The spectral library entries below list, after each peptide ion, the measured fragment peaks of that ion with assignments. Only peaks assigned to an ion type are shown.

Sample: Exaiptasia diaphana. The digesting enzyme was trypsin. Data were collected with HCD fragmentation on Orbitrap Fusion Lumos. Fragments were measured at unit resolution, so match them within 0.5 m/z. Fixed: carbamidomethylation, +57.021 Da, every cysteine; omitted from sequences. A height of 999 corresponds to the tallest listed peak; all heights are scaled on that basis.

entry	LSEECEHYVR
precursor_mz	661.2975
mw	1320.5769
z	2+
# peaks
136.04: 476 = Y immonium
173.11: 422 = a2
175.13: 809 = y1
201.11: 387 = b2
437.15: 436 = y3
561.38: 571 = y8 2+
574.30: 680 = y4
604.61: 987 = y9 2+
652.45: 999 = p-H2O 2+
703.17: 626 = y5
845.29: 344 = y6-H2O
863.26: 661 = y6
864.27: 352 = y6 isotope
992.32: 676 = y7
1121.34: 550 = y8
1122.37: 315 = y8 isotope
1208.35: 337 = y9
$$$$
Probability: 99%

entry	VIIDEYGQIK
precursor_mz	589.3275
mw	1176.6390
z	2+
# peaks
129.10: 809 = y1-H2O
136.06: 392 = Y immonium
147.08: 234 = y1
185.16: 929 = a2
213.12: 551 = b2
260.13: 128 = y2
445.18: 176 = y4
580.22: 119 = p-H2O 2+
608.21: 217 = y5
705.34: 161 = a6
737.27: 219 = y6
738.23: 131 = y6 isotope
852.31: 570 = y7
853.35: 238 = y7 isotope
947.39: 195 = y8-H2O
965.41: 999 = y8
966.40: 509 = y8 isotope
$$$$
Probability: 99%

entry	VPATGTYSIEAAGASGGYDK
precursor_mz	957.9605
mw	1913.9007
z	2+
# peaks
136.09: 210 = Y immonium
147.10: 272 = y1
169.09: 631 = a2
197.12: 497 = b2
244.08: 182 = y2-H2O
250.10: 195 = b3-H2O
262.14: 255 = y2
268.13: 263 = b3
369.18: 249 = b4
425.22: 158 = y3
482.14: 272 = y4
509.26: 185 = b6-H2O
539.21: 400 = y5
626.25: 613 = y6
627.22: 190 = y6 isotope
662.32: 168 = a7
672.25: 158 = b7-H2O
697.24: 277 = y7
754.26: 883 = y8
755.29: 378 = y8 isotope
759.26: 202 = b8-H2O
825.30: 670 = y9
826.35: 291 = y9 isotope
890.51: 231 = b9
896.33: 823 = y10
897.27: 317 = y10 isotope
908.53: 957 = y19 2+
1025.32: 999 = y11
1026.34: 409 = y11 isotope
1138.42: 463 = y12
1139.37: 265 = y12 isotope
1225.45: 796 = y13
1226.45: 420 = y13 isotope
1388.47: 362 = y14
1389.49: 222 = y14 isotope
$$$$
Probability: 99%

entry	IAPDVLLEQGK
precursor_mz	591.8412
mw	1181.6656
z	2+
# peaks
129.11: 507 = y1-H2O
147.12: 381 = y1
157.06: 292 = a2
167.03: 492 = b2-H2O
185.14: 480 = b2
187.07: 171 = y2-NH3
204.12: 153 = y2
315.11: 157 = y3-NH3
332.25: 187 = y3
461.13: 171 = y4
499.93: 999 = y9 2+
574.18: 617 = y5
575.22: 222 = y5 isotope
687.36: 348 = y6
786.35: 259 = y7
901.38: 313 = y8
902.37: 184 = y8 isotope
998.40: 359 = y9
999.42: 182 = y9 isotope
$$$$
Probability: 99%